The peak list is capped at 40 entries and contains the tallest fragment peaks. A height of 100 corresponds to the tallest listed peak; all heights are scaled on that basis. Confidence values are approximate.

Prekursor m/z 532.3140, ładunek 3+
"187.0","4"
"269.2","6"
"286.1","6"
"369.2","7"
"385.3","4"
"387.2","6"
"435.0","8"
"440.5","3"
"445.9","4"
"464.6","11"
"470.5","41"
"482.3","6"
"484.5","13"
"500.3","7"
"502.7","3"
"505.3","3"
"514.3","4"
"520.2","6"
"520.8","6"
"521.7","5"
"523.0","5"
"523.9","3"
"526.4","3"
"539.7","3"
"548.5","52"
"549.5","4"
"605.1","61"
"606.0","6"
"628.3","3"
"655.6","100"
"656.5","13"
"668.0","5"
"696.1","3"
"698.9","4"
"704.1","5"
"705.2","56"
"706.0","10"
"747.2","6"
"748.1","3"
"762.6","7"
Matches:
1. ADVTLQVVPVLERR, secure
Chemical formula: C70H123N21O21
Mass error: -0.0 ppm
Bond coverage: 7 of 13
Protein: Uncharacterized protein (CHLRE_17g712300v5, A0A2K3CPR2)
Species: Chlamydomonas reinhardtii
Order not shown by the fragments: V8-R14
Fragment assignments: b2 = 187.0, b3 = 286.1, b4-H2O = 369.2, b4 = 387.2, y7(2+) = 435.0, y12(3+) = 470.5, b5-H2O = 482.3, y8(2+) = 484.5, b5 = 500.3, y9(2+) = 548.5, y10(2+) = 605.1, b6 = 628.3, y11(2+) = 655.6, y12(2+) = 705.2, y13(2+) = 762.6

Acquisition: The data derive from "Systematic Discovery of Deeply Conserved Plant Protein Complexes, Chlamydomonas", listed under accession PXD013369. Organism(s): Chlamydomonas reinhardtii. Sample conditions: run type: fraction series; strain: UTEX 2337 (cell wall-less); material: whole cells; extract: nuclear extract (CelLytic PN kit); method: size exclusion fractionation (BioSep-SEC-s4000), Orbitrap Fusion; fraction: 27. Enzymatic digestion was performed using trypsin. Fragment masses are of low resolution, good to about 0.5 m/z.